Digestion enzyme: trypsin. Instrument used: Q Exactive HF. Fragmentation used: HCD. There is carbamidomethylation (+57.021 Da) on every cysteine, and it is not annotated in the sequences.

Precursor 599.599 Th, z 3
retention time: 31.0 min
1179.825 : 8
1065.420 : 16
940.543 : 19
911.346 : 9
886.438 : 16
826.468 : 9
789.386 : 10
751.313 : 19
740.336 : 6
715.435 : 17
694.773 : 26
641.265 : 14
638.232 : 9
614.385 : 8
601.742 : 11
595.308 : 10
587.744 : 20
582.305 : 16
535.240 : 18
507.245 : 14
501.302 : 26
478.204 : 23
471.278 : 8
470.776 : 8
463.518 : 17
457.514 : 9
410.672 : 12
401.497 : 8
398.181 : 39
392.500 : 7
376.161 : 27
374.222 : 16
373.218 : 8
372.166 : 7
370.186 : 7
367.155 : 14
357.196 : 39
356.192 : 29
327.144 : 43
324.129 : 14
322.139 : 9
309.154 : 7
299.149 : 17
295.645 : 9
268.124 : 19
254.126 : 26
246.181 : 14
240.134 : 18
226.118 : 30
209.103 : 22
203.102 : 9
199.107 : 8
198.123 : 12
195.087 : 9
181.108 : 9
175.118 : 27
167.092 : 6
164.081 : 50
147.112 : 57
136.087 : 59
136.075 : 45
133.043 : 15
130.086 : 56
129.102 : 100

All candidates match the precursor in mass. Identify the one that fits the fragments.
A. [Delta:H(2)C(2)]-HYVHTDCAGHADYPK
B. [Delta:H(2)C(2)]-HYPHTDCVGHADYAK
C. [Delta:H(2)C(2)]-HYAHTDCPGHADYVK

Answer C: [Delta:H(2)C(2)]-HYAHTDCPGHADYVK. The b and y ion matches total 3 for A, 3 for B and 16 for C.

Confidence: 0.90
Identified fragments: 129.10 is y1-H2O; 130.09 is y1-NH3; 133.04 is C(cam) immonium; 136.08 is Y immonium; 136.09 is a1; 147.11 is y1; 164.08 is b1; 167.09 is internal GH-CO; 181.11 is internal AH-CO; 195.09 is internal GH; 209.10 is internal AH; 246.18 is y2; 254.13 is y4-NH3 2+; 268.12 is b4 2+; 299.15 is a2; 324.13 is internal HAD; 327.14 is b2; 367.16 is b6-H2O 2+; 370.19 is a3; 372.17 is internal YAH; 376.16 is b6 2+; 398.18 is b3; 478.20 is internal PGHAD; 507.25 is y4-NH3; 535.24 is b4; 595.31 is y5; 601.74 is b10 2+; 641.27 is internal PGHADY; 694.77 is b12 2+; 751.31 is b6; 789.39 is y7; 886.44 is y8; 911.35 is b7; 1065.42 is b9